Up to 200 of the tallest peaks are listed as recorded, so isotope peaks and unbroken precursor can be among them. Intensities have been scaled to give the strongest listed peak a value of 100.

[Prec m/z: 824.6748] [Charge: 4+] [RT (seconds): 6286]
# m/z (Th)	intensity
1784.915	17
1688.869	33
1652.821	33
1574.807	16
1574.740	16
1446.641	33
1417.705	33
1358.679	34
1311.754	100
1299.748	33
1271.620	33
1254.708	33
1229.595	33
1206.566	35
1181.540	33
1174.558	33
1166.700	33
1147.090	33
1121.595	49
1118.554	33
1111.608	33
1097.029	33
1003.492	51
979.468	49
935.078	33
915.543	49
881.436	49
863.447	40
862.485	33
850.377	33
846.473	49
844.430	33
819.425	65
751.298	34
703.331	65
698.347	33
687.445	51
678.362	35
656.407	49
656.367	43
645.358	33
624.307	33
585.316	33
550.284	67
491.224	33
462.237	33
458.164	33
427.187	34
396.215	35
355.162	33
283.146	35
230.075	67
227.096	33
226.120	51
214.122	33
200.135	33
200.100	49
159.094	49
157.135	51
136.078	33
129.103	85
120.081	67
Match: AILGGEYDALPEQAFYM(+15.99)VGPIEEVVLKAEK
ID confidence: weak
Other contenders: none found
Fragment matches: 120.081 = imm(F), 129.103 = y1-18, 136.078 = imm(Y), 157.135 = a2, 656.367 = y12^2, 687.445 = y6, 915.543 = y8, 1003.492 = b10, 1147.090 = y20^2, 1229.595 = b12, 1254.708 = y11, 1311.754 = y12

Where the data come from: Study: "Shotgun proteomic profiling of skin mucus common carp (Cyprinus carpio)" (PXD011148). The sample was sourced from Cyprinus carpio. Recorded for this sample: material: skin mucus; treatment: non-exposed control; group: non-exposed control. Protein cleavage by trypsin. Which instrument? TripleTOF 5600.